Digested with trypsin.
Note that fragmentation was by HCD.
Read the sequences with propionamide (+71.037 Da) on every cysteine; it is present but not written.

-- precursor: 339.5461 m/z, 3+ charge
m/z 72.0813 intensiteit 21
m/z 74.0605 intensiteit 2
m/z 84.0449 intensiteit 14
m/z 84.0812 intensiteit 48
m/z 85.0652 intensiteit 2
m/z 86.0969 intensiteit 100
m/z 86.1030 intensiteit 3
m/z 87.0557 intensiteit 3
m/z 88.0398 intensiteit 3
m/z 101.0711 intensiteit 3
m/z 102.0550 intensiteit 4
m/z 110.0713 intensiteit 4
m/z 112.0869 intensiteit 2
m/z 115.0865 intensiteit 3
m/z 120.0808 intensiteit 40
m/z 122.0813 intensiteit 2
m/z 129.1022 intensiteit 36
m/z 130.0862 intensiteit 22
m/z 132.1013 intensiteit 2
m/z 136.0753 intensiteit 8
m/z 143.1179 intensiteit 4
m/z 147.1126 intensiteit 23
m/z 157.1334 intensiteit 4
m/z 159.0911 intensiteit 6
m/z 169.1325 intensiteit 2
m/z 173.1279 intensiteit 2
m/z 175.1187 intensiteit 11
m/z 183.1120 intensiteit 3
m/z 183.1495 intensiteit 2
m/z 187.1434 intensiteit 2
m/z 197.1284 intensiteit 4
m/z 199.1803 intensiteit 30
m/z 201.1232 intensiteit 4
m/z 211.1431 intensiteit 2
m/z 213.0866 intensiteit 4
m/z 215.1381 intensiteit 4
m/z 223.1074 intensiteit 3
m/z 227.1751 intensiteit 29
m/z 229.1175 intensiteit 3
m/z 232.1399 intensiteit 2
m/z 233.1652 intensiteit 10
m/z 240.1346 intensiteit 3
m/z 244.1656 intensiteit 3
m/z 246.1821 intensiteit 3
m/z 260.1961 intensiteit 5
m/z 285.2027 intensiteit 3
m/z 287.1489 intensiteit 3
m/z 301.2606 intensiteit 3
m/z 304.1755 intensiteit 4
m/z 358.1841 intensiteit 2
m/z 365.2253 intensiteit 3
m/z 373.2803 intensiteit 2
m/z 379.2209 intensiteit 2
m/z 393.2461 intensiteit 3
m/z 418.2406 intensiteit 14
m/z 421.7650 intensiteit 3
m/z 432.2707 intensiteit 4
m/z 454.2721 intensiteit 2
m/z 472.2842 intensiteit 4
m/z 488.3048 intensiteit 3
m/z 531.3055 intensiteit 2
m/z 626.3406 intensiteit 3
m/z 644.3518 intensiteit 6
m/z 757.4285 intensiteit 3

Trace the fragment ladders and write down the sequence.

The 3+ precursor ion, m/z 339.5461, has neutral mass 1015.616 Da.

y ions read from the C-terminal end; the starting point is water plus a proton (19.018):
y1 147.1126: +128.0948 = K
y2 260.1961: +113.0835 = L/I
y3 373.2803: +113.0842 = L/I
y4 488.3048: +115.0245 = D
Beyond the last y ion, up to the whole peptide (MH+): 528.32 = a stretch of undetermined residues

b fragments, read from the N-terminus, starting with one proton (1.007):
b2 304.1755: +303.1682 = a gap that fits F + R (order open)
b3 432.2707: +128.0952 = K
b5 644.3518: +212.0811 = a gap that fits D + P (order open)
b6 757.4285: +113.0767 = L/I
Delta mass, final b ion to full peptide (MH+ minus water): 241.18 = a gap that fits K + L/I (order open)

From b 432.2707, y 488.3048 and the neutral mass: 97.06 = P

From these steps alone: {303.1682}KPDLLK. Leu and Ile weigh the same, so both are written L.

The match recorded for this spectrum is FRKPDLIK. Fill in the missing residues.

FR weighs 303.170, for the gap of 303.1682.
Whole peptide: calculated 1015.618 Da, measured 1015.616.

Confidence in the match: 99%
Fragment ions: 74.0605: y1++, 84.0812: imm(K-NH3), 86.0969: imm(L/I), 88.0398: imm(D), 112.0869: imm(R-NH3), 120.0808: imm(F), 129.1022: y1-H2O, 130.0862: y1-NH3, 147.1126: y1, 187.1434: y3++, 199.1803: internal LI-CO, 201.1232: internal DL-CO, 213.0866: internal PD, 227.1751: internal LI, 229.1175: internal DL, 260.1961: y2, 285.2027: internal RK, 287.1489: b2-NH3, 304.1755: b2, 373.2803: y3, 379.2209: b6++, 432.2707: b3, 488.3048: y4, 626.3406: b5-H2O, 644.3518: b5, 757.4285: b6